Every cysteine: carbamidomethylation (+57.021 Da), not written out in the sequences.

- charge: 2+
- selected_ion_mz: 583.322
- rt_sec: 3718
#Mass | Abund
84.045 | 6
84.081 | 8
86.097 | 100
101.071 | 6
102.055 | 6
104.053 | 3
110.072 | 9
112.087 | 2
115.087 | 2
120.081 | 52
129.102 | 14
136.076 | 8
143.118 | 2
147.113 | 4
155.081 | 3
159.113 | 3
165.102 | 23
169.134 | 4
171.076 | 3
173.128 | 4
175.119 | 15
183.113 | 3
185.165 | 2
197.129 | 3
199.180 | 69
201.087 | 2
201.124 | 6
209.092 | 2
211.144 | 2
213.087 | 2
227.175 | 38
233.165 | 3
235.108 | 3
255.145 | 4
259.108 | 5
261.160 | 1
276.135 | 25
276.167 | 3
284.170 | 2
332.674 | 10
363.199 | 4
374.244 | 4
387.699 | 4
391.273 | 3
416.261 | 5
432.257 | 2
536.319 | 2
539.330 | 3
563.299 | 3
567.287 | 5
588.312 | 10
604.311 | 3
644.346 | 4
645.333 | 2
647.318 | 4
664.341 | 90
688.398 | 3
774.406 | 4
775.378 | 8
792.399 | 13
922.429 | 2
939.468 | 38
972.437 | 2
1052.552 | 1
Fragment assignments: 175.12 y1 | 276.17 y2 | 363.20 y3 | 567.29 y5 | 664.34 y6 | 332.67 y6²⁺ | 792.40 y7 | 939.47 y8 | 1052.55 y9 | 227.18 b2 | 374.24 b3 | 647.32 y6-NH3 | 775.38 y7-NH3 | 387.70 y7-H2O²⁺ | 199.18 a2 | 155.08 int PG | 233.17 int IF-CO | 235.11 int FS | 261.16 int IF | 276.14 int FQ | 84.05 imm Q-NH3 | 86.10 imm L/I | 101.07 imm Q | 112.09 imm R-NH3 | 120.08 imm F
ID: LIFQPGFSTR [secure]
Chemical formula: C55H84N14O14
Cleavages seen: 8 of 9
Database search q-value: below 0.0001
From protein: histidine kinase (cheA4, Q1D8X0)
Location: 520-529
Protein's organism: Myxococcus xanthus
Residues whose order the peaks leave open: G6-F7

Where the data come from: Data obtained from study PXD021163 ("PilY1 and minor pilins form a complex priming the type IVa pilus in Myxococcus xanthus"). The sample derives from Myxococcus xanthus DK 1622. Recorded for this sample: strain: DK1622 derivative. Digestion: trypsin. MS used: Q Exactive.